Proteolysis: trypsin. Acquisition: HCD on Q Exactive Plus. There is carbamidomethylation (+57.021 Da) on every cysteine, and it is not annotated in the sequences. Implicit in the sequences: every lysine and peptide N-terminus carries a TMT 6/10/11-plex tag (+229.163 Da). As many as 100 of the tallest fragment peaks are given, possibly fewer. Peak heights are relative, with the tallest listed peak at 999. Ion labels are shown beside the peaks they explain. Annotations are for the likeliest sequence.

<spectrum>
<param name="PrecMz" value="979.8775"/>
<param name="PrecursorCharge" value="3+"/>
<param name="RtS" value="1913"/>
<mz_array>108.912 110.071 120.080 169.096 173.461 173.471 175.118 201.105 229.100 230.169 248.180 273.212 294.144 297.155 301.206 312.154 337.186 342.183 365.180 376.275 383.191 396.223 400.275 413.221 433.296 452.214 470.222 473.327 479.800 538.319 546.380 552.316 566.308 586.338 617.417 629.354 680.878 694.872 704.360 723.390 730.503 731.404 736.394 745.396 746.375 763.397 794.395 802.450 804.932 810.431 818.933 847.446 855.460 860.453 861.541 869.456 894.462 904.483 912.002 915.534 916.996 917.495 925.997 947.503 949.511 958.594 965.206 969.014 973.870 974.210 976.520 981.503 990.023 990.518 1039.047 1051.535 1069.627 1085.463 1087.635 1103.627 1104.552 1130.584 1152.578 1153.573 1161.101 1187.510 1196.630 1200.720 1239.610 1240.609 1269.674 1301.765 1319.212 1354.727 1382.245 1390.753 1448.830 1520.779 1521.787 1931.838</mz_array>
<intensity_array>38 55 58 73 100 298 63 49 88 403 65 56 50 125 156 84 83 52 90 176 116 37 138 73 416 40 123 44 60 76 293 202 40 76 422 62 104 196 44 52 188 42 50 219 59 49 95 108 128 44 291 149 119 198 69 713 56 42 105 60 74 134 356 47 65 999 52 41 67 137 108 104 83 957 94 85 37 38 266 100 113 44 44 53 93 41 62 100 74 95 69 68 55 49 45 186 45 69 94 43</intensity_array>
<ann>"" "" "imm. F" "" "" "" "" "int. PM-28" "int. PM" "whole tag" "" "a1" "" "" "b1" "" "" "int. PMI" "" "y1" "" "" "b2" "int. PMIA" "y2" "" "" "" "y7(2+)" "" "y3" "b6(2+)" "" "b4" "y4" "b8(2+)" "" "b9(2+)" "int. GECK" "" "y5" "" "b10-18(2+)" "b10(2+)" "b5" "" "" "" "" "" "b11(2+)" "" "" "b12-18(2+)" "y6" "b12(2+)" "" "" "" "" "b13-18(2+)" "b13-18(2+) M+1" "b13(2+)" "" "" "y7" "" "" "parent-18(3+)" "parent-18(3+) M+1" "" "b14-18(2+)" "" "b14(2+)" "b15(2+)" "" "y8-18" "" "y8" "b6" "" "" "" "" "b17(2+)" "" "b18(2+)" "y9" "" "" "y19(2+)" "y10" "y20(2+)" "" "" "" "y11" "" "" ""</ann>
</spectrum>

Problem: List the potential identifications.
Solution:
#1 AVGECKPGMTFTIEPMIALGK (very high)

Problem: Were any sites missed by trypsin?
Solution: Count: 0.